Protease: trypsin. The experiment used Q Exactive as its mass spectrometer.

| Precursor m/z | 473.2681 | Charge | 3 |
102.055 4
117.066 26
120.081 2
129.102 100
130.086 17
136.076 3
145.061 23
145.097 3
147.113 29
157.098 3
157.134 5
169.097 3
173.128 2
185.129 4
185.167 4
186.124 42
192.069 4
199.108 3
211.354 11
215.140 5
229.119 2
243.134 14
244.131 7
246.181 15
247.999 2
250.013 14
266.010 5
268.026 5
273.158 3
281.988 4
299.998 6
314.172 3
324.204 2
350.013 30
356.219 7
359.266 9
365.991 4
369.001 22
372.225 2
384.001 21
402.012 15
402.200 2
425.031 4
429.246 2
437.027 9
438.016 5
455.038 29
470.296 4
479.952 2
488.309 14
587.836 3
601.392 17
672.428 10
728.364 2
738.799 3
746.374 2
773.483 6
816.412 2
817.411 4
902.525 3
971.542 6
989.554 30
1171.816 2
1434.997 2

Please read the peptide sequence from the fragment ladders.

The precursor has m/z 473.2681 and charge 3+, which gives a neutral mass of 1416.782 Da.

The y-ion series, read from the C-terminus, with a start of 19.018 (water plus a proton):
y1 147.113: +128.095 = K
y2 246.181: +99.068 = V
y3 359.266: +113.085 = L/I
y4 488.309: +129.043 = E
y5 601.392: +113.083 = L/I
y6 672.428: +71.036 = A
y7 773.483: +101.055 = T
y8 902.525: +129.042 = E
y9 989.554: +87.029 = S
Difference between MH+ and the last y ion: 428.24 = a gap, not read here

Starting from a proton (1.007), the b series reads from the N-terminus:
b2 145.061: +144.054 = a gap, perhaps G + S
b3 244.131: +99.070 = V
b5 429.246: +185.115 = a gap, perhaps G + K
b? 746.374: +317.128 = a gap, perhaps M + W
b? 817.411: +71.037 = A

Partial sequence: <144.054>V<185.115>SETALELVK. L stands for leucine or isoleucine, which have the same mass.

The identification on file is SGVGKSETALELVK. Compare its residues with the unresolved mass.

Gap 144.054 -> SG (144.053)
Gap 185.115 -> GK (185.116)
Total: 1416.782 Da calculated, 1416.782 Da from the precursor.

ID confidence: confident
Peak identities:
m/z 147.113: y1
m/z 246.181: y2
m/z 359.266: y3
m/z 488.309: y4
m/z 601.392: y5
m/z 672.428: y6
m/z 773.483: y7
m/z 902.525: y8
m/z 989.554: y9
m/z 587.836: y11(2+)
m/z 145.061: b2
m/z 244.131: b3
m/z 429.246: b5
m/z 746.374: b8
m/z 817.411: b9
m/z 129.102: y1-18
m/z 130.086: y1-17
m/z 470.296: y4-18
m/z 971.542: y9-18
m/z 728.364: b8-18
m/z 117.066: a2
m/z 273.158: internal GKS
m/z 314.172: internal ALE
m/z 356.219: internal LEL
m/z 372.225: internal VGKS
m/z 402.200: internal GKSE
m/z 102.055: imm(E)